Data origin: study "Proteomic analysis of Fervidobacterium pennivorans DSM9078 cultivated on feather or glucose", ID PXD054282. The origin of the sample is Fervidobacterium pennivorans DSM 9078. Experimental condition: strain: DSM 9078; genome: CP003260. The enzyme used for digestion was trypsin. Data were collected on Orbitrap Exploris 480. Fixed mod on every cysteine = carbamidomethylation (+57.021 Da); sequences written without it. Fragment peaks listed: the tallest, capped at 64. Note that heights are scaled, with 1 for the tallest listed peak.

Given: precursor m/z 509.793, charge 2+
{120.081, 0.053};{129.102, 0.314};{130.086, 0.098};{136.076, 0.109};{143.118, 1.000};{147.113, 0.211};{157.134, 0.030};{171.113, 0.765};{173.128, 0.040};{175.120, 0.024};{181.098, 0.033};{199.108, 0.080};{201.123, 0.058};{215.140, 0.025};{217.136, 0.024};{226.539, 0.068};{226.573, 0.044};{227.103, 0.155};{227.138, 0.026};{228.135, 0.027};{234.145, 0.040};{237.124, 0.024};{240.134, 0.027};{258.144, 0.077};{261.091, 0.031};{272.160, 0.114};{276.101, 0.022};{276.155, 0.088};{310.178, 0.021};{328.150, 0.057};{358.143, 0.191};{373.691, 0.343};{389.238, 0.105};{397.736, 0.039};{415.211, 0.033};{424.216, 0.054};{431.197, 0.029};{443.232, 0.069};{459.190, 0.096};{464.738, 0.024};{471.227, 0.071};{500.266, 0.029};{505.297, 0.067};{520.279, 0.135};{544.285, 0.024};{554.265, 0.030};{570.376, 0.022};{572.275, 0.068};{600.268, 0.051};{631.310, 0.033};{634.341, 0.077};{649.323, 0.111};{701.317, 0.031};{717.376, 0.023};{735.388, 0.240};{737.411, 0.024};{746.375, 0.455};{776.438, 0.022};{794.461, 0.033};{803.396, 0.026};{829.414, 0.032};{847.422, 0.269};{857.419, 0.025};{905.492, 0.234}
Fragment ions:
129.102: y1-H2O
130.086: y1-NH3
143.118: a2
147.113: y1
171.113: b2
505.297: y5
634.341: y6
717.376: y7-H2O
735.388: y7
905.492: y9
Candidate: IGITEGSTIK - 0.99
Modifications: none | Matched intensity: 45% | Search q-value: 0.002 | Source protein: Fe2+ transport system protein A (Ferpe_0792, H9UBL5) | Position in protein: 106-115 | Protein's organism: Fervidobacterium pennivorans | Neutral mass: 1017.571 Da | Order not fixed by the main ion series: G6-I9
Looks chimeric with: AVTPEMIEK/2 at m/z 509.27, with b3 272.160, y2 276.155, y3 389.238, y4 520.279, y5 649.323, y6 746.375, y7 847.422